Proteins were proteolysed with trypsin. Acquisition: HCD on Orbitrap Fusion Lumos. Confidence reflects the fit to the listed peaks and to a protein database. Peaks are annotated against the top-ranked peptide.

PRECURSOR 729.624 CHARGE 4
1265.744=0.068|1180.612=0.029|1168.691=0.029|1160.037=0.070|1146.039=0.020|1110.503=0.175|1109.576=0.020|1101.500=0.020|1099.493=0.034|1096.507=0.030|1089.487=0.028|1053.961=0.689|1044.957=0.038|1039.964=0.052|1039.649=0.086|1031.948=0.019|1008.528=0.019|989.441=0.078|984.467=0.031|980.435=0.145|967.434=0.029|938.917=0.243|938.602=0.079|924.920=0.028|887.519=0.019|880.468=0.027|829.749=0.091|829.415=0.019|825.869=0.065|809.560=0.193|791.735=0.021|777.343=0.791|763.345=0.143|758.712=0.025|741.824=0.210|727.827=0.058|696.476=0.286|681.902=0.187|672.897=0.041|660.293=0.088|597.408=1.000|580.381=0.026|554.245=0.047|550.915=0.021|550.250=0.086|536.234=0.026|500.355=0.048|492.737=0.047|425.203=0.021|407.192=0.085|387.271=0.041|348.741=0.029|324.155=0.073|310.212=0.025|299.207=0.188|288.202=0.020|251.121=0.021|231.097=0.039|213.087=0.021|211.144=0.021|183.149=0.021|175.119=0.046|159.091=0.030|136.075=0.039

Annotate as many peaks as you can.
175.119 (y1), 288.202 (y2), 387.271 (y3), 500.355 (y4), 597.408 (y5), 299.207 (y5++), 696.476 (y6), 348.741 (y6++), 809.560 (y7), 938.602 (y8), 1039.649 (y9), 1168.691 (y10), 1265.744 (y11), 681.902 (y12++), 984.467 (b8), 492.737 (b8++), 1099.493 (b9), 550.250 (b9++), 660.293 (b11++), 741.824 (b12++), 777.343 (b13++), 825.869 (b14++), 550.915 (b14+++), 938.917 (b16++), 989.441 (b17++), 1053.961 (b18++), 1110.503 (b19++), 1160.037 (b20++), 580.381 (y5-NH3), 672.897 (y12-H2O++), 967.434 (b8-NH3), 980.435 (b17-H2O++), 1044.957 (b18-H2O++), 1101.500 (b19-H2O++), 183.149 (internal LP-CO), 211.144 (internal LP), 213.087 (internal ET-H2O), 231.097 (internal ET), 310.212 (internal IVP), 324.155 (internal PPE), 425.203 (internal PPET), 554.245 (internal PPETE), 136.075 (immonium Y)

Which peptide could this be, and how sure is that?
  RRGELPC(+57.02)DDYGYAPPETEIVPLVLR | high

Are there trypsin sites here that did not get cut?
2, located after R1 and R2.

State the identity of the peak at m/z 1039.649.
Peak at m/z 1039.649, assigned y9: the last 9 residues (TEIVPLVLR), charge 1+.